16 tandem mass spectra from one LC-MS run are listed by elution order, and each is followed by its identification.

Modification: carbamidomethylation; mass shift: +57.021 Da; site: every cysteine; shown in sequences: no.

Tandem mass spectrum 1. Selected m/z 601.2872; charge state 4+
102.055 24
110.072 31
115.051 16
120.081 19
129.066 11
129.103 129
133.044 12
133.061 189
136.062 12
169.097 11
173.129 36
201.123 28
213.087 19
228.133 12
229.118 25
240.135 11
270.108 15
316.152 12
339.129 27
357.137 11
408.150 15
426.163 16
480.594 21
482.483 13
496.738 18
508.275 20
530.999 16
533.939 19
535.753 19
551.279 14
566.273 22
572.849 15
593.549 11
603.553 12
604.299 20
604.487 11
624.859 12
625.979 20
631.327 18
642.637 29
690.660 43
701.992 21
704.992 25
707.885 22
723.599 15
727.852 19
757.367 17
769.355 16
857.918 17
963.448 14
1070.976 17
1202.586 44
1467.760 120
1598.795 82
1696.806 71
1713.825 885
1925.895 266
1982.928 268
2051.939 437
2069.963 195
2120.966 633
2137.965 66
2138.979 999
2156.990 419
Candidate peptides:
1. RESAAQKFQRQHMDPDGSSIN (fairly confident)
Elemental formula: C98H156N34O35S | Bond coverage: 9 of 20
Fragment matches: 102.055 [E immonium], 110.072 [H immonium], 115.051 [y1-H2O], 120.081 [F immonium], 133.061 [y1], 173.129 [int SI-CO], 201.123 [int SI], 213.087 [int DP], 228.133 [y2-H2O], 229.118 [y2-NH3], 270.108 [int PDG], 316.152 [y3-NH3], 604.299 [b15³⁺], 642.637 [b16³⁺], 690.660 [b18³⁺], 757.367 [b20³⁺], 963.448 [b16²⁺], 1467.760 [b12], 1598.795 [b13], 1696.806 [b14-NH3], 1713.825 [b14], 1925.895 [b16], 1982.928 [b17], 2051.939 [b18-H2O], 2069.963 [b18], 2138.979 [b19-H2O], 2156.990 [b19]

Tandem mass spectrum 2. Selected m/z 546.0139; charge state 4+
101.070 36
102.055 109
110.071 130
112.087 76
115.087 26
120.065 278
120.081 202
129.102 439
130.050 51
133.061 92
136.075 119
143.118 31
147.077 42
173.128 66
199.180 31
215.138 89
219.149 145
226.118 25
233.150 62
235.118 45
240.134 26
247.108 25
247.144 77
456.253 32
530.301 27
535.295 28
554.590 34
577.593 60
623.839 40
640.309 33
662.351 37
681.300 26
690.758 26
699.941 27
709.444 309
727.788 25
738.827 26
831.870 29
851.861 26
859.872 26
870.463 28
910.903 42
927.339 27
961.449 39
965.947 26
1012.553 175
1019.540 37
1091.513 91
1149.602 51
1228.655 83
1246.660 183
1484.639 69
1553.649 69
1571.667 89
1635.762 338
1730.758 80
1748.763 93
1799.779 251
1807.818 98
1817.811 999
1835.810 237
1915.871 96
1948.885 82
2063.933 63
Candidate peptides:
1. VFVDNHDNQRGHGAGGSSILT (fairly confident)
Elemental formula: C91H141N31O32 | Bond coverage: 7 of 20
Fragment matches: 101.070 [Q immonium], 102.055 [y1-H2O], 110.071 [H immonium], 112.087 [R-NH3 immonium], 120.065 [y1], 120.081 [F immonium], 215.138 [y2-H2O], 219.149 [a2], 233.150 [y2], 247.144 [b2], 554.590 [b16³⁺], 738.827 [b13²⁺], 965.947 [b19-H2O²⁺], 1730.758 [b17-H2O], 1748.763 [b17], 1807.818 [a18], 1817.811 [b18-H2O], 1835.810 [b18], 1948.885 [b19], 2063.933 [y20-H2O]

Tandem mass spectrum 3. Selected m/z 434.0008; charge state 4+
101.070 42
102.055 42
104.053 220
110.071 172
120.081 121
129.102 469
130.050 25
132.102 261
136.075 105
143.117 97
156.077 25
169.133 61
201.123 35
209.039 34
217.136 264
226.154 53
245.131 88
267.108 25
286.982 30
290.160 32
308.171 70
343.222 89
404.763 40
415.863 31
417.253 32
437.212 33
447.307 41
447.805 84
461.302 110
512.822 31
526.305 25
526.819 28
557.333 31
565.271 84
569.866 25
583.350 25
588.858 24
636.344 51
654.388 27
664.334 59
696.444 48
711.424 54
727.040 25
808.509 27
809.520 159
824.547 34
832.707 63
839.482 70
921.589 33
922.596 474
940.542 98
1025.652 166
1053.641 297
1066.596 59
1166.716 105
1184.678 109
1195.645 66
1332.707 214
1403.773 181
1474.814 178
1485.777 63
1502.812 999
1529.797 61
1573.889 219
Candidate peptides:
1. GIHEQVQKARLQGGVL (fairly confident)
Elemental formula: C75H129N25O22 | Bond coverage: 6 of 15
Fragment matches: 101.070 [Q immonium], 102.055 [E immonium], 110.071 [H immonium], 132.102 [y1], 143.117 [a2], 290.160 [b3-H2O], 308.171 [b3], 437.212 [b4], 526.819 [y10-NH3²⁺], 565.271 [b5], 636.344 [a6], 664.334 [b6], 1474.814 [a14], 1485.777 [b14-NH3], 1502.812 [b14]

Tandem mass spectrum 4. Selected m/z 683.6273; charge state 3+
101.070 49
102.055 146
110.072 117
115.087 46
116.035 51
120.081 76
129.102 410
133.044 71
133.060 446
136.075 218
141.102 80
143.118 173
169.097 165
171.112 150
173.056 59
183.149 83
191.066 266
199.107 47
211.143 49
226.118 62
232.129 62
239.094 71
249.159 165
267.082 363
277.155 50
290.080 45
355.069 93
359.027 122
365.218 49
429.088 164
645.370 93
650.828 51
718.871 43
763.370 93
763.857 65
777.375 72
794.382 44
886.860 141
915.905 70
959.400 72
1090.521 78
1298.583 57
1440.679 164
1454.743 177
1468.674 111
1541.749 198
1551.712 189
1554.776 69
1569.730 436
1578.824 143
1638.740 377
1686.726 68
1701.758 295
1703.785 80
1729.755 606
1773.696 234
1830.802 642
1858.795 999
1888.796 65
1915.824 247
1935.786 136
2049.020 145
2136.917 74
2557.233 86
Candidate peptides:
1. IYYRCPCERGLTCEGD (confident)
Elemental formula: C84H129N25O29S3 | Bond coverage: 8 of 15
Fragment matches: 102.055 [E immonium], 116.035 [y1-H2O], 133.044 [C(cam) immonium], 136.075 [Y immonium], 173.056 [y2-H2O], 191.066 [y2], 249.159 [a2], 277.155 [b2], 886.860 [y14²⁺], 1298.583 [b9], 1440.679 [a11], 1468.674 [b11], 1551.712 [b12-H2O], 1569.730 [b12], 1701.758 [a13], 1729.755 [b13], 1830.802 [a14], 1858.795 [b14], 1915.824 [b15], 1935.786 [y15]

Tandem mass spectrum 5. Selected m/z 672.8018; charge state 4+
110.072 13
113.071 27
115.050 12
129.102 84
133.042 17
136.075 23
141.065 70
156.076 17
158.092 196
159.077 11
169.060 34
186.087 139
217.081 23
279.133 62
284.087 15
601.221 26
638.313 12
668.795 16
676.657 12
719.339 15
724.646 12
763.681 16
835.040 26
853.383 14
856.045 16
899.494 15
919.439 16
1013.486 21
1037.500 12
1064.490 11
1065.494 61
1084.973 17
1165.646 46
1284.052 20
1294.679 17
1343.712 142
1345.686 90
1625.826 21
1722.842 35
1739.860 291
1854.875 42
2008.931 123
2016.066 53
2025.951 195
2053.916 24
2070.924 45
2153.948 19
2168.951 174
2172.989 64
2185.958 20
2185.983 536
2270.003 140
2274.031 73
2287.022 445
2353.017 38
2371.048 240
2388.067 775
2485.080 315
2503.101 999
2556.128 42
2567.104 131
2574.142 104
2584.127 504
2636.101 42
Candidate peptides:
1. NADTTCGNDWVCEHRWRQIRN (confident)
Elemental formula: C110H166N40O36S2 | Bond coverage: 11 of 20
Fragment matches: 110.072 [H immonium], 115.050 [y1-H2O], 133.042 [C(cam) immonium], 158.092 [a2], 169.060 [b2-NH3], 186.087 [b2], 217.081 [int DT], 284.087 [b3-NH3], 835.040 [y19³⁺], 919.439 [y13-NH3²⁺], 1013.486 [y15²⁺], 1084.973 [y16-NH3²⁺], 1165.646 [y8], 1294.679 [y9], 1722.842 [y12-NH3], 1739.860 [y12], 1854.875 [y13], 2008.931 [y15-NH3], 2025.951 [y15], 2168.951 [y16-NH3], 2185.983 [y16], 2270.003 [y17-NH3], 2287.022 [y17], 2371.048 [y18-NH3], 2388.067 [y18], 2485.080 [y19-H2O], 2503.101 [y19], 2556.128 [b20], 2574.142 [y20]

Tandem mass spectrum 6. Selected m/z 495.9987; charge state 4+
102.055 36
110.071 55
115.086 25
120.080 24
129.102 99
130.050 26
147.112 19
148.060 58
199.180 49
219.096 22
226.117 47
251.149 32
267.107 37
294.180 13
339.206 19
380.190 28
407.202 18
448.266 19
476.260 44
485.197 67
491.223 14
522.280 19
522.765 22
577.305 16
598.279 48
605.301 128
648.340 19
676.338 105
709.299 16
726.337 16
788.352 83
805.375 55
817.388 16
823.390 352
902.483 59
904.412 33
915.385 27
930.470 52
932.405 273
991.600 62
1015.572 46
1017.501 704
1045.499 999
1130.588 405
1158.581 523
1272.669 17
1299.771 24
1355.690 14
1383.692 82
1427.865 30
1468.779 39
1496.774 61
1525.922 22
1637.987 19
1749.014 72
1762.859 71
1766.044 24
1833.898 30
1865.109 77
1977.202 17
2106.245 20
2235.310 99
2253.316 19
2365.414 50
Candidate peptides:
1. DRSASRDSGLLPQIHEAE (confident)
Elemental formula: C81H133N27O31 | Bond coverage: 9 of 17
Fragment matches: 102.055 [E immonium], 110.071 [H immonium], 130.050 [y1-H2O], 148.060 [y1], 219.096 [y2], 226.117 [int PQ], 251.149 [int IH], 267.107 [int HE], 380.190 [int IHE], 476.260 [int PQIH], 485.197 [y4], 598.279 [y5], 605.301 [int PQIHE], 676.338 [int PQIHEA], 726.337 [y6], 788.352 [b7], 805.375 [y7-H2O], 823.390 [y7], 904.412 [a9], 915.385 [b9-NH3], 932.405 [b9], 1017.501 [a10], 1045.499 [b10], 1130.588 [a11], 1158.581 [b11], 1355.690 [a13], 1383.692 [b13], 1468.779 [a14], 1496.774 [b14], 1762.859 [b16], 1833.898 [b17]

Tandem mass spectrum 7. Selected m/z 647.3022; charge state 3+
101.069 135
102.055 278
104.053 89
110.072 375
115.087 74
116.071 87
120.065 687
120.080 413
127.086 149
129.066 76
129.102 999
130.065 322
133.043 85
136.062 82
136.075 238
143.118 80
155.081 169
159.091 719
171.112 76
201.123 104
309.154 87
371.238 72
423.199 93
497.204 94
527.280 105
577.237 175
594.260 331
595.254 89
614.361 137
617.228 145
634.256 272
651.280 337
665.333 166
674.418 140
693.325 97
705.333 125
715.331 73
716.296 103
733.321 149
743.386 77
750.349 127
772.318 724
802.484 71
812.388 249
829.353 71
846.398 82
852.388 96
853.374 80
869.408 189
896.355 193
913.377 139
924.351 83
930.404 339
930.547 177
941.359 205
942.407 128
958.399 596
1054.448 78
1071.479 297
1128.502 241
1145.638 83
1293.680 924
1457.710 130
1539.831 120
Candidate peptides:
1. NGKDQNDWIGPPNNNGVT (fairly confident)
Elemental formula: C81H122N26O30 | Bond coverage: 6 of 17
Fragment matches: 101.069 [Q immonium], 102.055 [y1-H2O], 120.065 [y1], 159.091 [W immonium], 201.123 [y2-H2O], 309.154 [int PPN], 423.199 [int PPNN], 594.260 [int PPNNNG], 715.331 [y7], 772.318 [b7], 812.388 [y8], 852.388 [y9-NH3], 869.408 [y9], 930.404 [a8], 941.359 [b8-NH3], 958.399 [b8], 1054.448 [b9-NH3], 1071.479 [b9], 1128.502 [b10]

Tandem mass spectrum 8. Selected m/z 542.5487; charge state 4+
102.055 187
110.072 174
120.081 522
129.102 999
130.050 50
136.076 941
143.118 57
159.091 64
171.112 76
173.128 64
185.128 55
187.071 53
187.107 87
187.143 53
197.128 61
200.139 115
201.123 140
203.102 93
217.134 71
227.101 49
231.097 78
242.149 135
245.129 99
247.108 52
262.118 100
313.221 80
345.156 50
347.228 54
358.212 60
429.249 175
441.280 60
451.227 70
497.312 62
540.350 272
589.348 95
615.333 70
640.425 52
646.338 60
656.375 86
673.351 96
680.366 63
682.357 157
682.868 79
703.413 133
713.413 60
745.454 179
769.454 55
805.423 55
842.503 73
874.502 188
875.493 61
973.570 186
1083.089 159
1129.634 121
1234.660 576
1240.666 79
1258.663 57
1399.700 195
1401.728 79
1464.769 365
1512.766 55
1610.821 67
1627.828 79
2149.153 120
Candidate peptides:
1. AKLGAVYTEGGFVEGVNKKLS (confident)
Elemental formula: C98H159N25O30 | Bond coverage: 12 of 20
Fragment matches: 102.055 [E immonium], 120.081 [F immonium], 136.076 [Y immonium], 143.118 [int LG-CO], 171.112 [int LG], 187.071 [int EG], 197.128 [y5³⁺], 200.139 [b2], 201.123 [y2-H2O], 203.102 [int TE-CO], 231.097 [int TE], 242.149 [int LGA], 262.118 [int GGF], 313.221 [b3], 347.228 [y3], 441.280 [b5], 540.350 [b6], 673.351 [y13-H2O²⁺], 682.357 [y13²⁺], 703.413 [b7], 745.454 [y7], 805.423 [y15-H2O²⁺], 874.502 [y8], 973.570 [y9], 1234.660 [y12], 1464.769 [y14], 1610.821 [y15-NH3], 1627.828 [y15]

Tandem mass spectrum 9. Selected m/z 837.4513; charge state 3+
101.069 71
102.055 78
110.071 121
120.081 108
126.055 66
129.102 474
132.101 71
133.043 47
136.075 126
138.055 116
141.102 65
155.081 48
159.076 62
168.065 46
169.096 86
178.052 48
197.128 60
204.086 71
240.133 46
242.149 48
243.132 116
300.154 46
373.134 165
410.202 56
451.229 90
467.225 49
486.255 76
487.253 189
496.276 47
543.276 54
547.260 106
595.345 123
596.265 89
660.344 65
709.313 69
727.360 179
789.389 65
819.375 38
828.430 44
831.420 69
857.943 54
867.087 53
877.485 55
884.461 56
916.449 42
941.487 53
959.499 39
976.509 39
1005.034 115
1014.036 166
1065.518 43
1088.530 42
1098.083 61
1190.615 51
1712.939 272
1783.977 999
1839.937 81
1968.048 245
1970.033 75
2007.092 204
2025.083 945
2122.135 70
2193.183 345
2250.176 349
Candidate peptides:
1. (pyro)-QAVQHLEQKKLQQGIAPSGPAGEL (confident)
Elemental formula: C110H180N32O35 | Bond coverage: 12 of 23
Fragment matches: 101.069 [Q immonium], 102.055 [E immonium], 110.071 [H immonium], 132.101 [y1], 141.102 [int AP-CO], 155.081 [a2], 169.096 [int AP], 242.149 [int LQ], 243.132 [y2-H2O], 300.154 [y3-H2O], 410.202 [b4], 467.225 [int PSGPAG], 486.255 [y5], 543.276 [y6], 547.260 [b5], 660.344 [b6], 727.360 [y8], 789.389 [b7], 1712.939 [b15], 1783.977 [b16], 1968.048 [b18], 2025.083 [b19], 2122.135 [b20], 2193.183 [b21], 2250.176 [b22]

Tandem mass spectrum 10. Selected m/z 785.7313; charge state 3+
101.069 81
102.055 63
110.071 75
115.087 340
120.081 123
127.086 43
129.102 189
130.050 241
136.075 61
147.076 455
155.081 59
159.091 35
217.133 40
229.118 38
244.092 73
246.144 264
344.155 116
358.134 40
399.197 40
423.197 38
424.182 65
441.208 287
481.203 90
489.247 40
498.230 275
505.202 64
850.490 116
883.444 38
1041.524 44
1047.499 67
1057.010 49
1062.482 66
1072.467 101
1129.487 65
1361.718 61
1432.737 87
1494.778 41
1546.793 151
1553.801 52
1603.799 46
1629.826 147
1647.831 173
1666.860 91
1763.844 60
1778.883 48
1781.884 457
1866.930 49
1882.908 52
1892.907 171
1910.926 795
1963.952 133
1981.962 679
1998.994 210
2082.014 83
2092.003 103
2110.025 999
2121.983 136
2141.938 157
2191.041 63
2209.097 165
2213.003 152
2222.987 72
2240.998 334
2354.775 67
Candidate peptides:
1. NENFVGHQVLRISATDEAQVQ (confident)
Elemental formula: C100H159N31O35 | Bond coverage: 10 of 20
Fragment matches: 102.055 [E immonium], 110.071 [H immonium], 120.081 [F immonium], 130.050 [y1-NH3], 147.076 [y1], 229.118 [y2-NH3], 244.092 [b2], 246.144 [y2], 358.134 [b3], 505.202 [b4], 1494.778 [b13], 1666.860 [b15], 1781.884 [b16], 1892.907 [b17-H2O], 1910.926 [b17], 1963.952 [b18-H2O], 1981.962 [b18], 2092.003 [b19-H2O], 2110.025 [b19], 2209.097 [b20]

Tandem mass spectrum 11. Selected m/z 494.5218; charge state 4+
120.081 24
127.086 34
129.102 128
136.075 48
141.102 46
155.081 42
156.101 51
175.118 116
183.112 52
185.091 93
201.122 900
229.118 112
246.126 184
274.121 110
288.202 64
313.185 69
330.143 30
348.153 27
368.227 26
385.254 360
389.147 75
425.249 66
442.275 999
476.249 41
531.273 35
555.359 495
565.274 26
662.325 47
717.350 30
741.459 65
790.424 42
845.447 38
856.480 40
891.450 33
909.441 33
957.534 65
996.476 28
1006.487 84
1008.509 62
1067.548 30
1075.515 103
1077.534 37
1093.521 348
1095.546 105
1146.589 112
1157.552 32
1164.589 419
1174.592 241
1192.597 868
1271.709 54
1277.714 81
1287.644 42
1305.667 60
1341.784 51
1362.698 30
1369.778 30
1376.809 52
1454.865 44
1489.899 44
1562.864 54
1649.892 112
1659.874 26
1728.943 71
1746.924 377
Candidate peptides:
1. DIPSYKWKTDSVIGPIR (confident)
Elemental formula: C91H143N23O26 | Bond coverage: 12 of 16
Fragment matches: 127.086 [int GP-CO], 136.075 [Y immonium], 155.081 [int GP], 175.118 [y1], 185.091 [int PS], 201.122 [a2], 229.118 [b2], 288.202 [y2], 330.143 [int PSY-H2O], 348.153 [int PSY], 368.227 [y3-NH3], 385.254 [y3], 425.249 [y4-NH3], 442.275 [y4], 476.249 [int PSYK], 555.359 [y5], 565.274 [int SYKW], 662.325 [int PSYKW], 741.459 [y7], 790.424 [int PSYKWK], 856.480 [y8], 957.534 [y9], 1271.709 [y11], 1562.864 [y13], 1649.892 [y14], 1728.943 [y15-H2O]

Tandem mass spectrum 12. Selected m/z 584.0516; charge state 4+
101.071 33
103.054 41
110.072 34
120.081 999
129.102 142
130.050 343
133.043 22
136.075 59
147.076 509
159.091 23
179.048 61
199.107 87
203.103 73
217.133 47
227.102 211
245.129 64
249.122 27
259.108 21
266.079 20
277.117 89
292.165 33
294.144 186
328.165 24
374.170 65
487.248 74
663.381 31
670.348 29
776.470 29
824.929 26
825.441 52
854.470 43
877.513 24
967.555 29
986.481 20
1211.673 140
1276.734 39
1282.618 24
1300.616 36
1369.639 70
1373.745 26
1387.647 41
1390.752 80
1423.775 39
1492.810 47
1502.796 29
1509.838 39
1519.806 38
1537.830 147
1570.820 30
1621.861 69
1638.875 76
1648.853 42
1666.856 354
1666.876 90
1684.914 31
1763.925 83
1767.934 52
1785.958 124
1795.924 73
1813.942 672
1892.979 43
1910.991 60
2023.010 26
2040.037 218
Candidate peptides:
1. SGVYKKLTGKDVNFEFPEFQ (confident)
Elemental formula: C109H161N25O32 | Bond coverage: 10 of 19
Fragment matches: 101.071 [Q immonium], 120.081 [F immonium], 130.050 [y1-NH3], 136.075 [Y immonium], 147.076 [y1], 199.107 [int PE-CO], 217.133 [int FP-CO], 227.102 [int PE], 245.129 [int FP], 277.117 [y2-NH3], 292.165 [int YK], 294.144 [y2], 374.170 [int EFP], 663.381 [b6], 776.470 [b7], 824.929 [b15-H2O²⁺], 877.513 [b8], 1276.734 [b12], 1373.745 [b13-NH3], 1509.838 [a14], 1537.830 [b14], 1638.875 [a15], 1648.853 [b15-H2O], 1666.876 [b15], 1785.958 [a16], 1795.924 [b16-H2O], 1813.942 [b16], 1892.979 [b17-H2O], 1910.991 [b17], 2023.010 [b18-NH3], 2040.037 [b18]

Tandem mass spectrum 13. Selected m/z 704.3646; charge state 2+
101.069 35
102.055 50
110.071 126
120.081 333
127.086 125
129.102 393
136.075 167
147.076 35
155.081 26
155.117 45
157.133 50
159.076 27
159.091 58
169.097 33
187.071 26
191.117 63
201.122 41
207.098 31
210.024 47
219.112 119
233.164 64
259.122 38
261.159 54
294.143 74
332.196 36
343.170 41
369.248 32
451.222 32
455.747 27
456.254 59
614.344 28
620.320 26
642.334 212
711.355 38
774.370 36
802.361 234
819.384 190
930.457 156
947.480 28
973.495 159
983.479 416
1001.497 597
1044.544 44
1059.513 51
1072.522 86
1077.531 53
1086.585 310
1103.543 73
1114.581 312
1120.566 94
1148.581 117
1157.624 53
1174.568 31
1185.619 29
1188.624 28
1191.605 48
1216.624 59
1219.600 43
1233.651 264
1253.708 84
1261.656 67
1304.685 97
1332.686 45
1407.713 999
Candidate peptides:
1. (ac)-SGRLWCKAIFAG (confident)
Elemental formula: C64H98N18O16S | Bond coverage: 10 of 11
Fragment matches: 102.055 [a1], 120.081 [F immonium], 147.076 [y2], 159.076 [a2], 159.091 [W immonium], 187.071 [b2], 294.143 [y3], 332.196 [int AIF], 343.170 [b3], 456.254 [b4], 642.334 [b5], 774.370 [a6], 802.361 [b6], 930.457 [b7], 973.495 [a8], 983.479 [b8-H2O], 1001.497 [b8], 1086.585 [a9], 1114.581 [b9], 1233.651 [a10], 1261.656 [b10], 1304.685 [a11], 1332.686 [b11], 1407.713 [precursor]

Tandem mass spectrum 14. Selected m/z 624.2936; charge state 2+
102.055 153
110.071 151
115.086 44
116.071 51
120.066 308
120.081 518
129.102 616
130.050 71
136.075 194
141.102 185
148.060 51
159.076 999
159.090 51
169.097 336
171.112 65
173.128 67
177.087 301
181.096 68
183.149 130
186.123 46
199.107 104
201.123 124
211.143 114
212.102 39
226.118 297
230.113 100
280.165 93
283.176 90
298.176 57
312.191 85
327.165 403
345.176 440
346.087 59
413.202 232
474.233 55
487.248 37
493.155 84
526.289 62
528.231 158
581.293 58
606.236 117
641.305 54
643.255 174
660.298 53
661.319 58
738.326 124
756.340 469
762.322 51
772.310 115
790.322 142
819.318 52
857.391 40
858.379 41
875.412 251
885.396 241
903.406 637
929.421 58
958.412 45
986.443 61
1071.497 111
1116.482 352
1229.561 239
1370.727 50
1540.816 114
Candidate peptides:
1. LPTVDDDFPAGT (confident)
Elemental formula: C55H82N12O21 | Bond coverage: 7 of 11
Fragment matches: 102.055 [y1-H2O], 120.066 [y1], 120.081 [F immonium], 141.102 [int PA-CO], 159.076 [y2-H2O], 169.097 [int PA], 171.112 [int PT-CO], 173.128 [int TV-CO], 177.087 [y2], 181.096 [int PT-H2O], 183.149 [a2], 199.107 [int PT], 201.123 [int TV], 211.143 [b2], 226.118 [int PAG], 230.113 [y3-H2O], 280.165 [int PTV-H2O], 298.176 [int PTV], 312.191 [b3], 327.165 [y4-H2O], 345.176 [y4], 346.087 [int DDD], 413.202 [int PTVD], 474.233 [y5-H2O], 493.155 [int DDDF], 526.289 [b5], 528.231 [int PTVDD], 643.255 [int PTVDDD], 738.326 [b7-H2O], 756.340 [b7], 819.318 [y8-H2O], 875.412 [a8], 885.396 [b8-H2O], 903.406 [b8], 1071.497 [b10], 1116.482 [y11-H2O]

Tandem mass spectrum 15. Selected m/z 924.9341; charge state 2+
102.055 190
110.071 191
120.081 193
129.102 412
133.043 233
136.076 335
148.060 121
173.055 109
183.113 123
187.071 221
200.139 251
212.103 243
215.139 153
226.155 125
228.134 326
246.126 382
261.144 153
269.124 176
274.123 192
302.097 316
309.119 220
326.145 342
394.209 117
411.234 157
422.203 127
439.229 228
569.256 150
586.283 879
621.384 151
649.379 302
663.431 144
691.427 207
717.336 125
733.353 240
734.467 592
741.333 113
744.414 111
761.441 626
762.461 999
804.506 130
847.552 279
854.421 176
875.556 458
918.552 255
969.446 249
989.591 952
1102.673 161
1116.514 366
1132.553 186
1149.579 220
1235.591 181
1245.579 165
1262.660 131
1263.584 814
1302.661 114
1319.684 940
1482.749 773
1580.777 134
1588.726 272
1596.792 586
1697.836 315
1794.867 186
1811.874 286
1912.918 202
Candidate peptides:
1. MSQTVGHLDFFPNGGIE (confident)
Elemental formula: C82H121N21O26S | Bond coverage: 8 of 16
Fragment matches: 102.055 [E immonium], 110.071 [H immonium], 120.081 [F immonium], 148.060 [y1], 228.134 [int GGI], 261.144 [y2], 269.124 [int PNG], 326.145 [int PNGG], 439.229 [int PNGGI], 569.256 [y6-NH3], 586.283 [y6], 733.353 [y7], 741.333 [b7], 854.421 [b8], 969.446 [b9], 1116.514 [b10], 1235.591 [a11], 1245.579 [y11], 1263.584 [b11], 1588.726 [b15]

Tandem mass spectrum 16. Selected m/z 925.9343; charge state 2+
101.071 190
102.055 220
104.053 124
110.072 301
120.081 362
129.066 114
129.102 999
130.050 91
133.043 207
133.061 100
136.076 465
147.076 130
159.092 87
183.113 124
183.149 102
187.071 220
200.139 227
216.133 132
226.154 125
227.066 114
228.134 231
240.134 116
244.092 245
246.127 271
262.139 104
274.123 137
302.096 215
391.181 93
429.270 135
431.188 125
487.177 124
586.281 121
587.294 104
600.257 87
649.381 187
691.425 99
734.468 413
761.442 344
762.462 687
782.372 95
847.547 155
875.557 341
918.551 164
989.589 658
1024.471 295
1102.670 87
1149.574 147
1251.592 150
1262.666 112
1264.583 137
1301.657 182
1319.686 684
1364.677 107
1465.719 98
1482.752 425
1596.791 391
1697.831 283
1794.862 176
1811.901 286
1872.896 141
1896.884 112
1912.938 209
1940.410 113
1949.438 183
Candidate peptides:
1. DQDQINIGNAMFIEKD (fairly confident)
Elemental formula: C78H123N21O29S | Bond coverage: 7 of 15
Fragment matches: 101.071 [Q immonium], 102.055 [E immonium], 104.053 [M immonium], 120.081 [F immonium], 227.066 [b2-NH3], 244.092 [b2], 262.139 [y2], 391.181 [y3], 487.177 [b4], 600.257 [b5], 782.372 [y6], 1024.471 [y9], 1251.592 [y11], 1364.677 [y12]

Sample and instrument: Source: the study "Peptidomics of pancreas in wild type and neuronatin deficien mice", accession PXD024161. The sample is from Mus musculus. The study asks whether loss of the imprinted gene neuronatin (Nnat) changes the processing of insulin and other bioactive peptides in the pancreas. Pancreas peptidomes from wild type littermates and Nnat-deficient mice carrying a paternal null allele were compared. No protease was used to prepare these peptides. What were the spectra measured on? Q Exactive.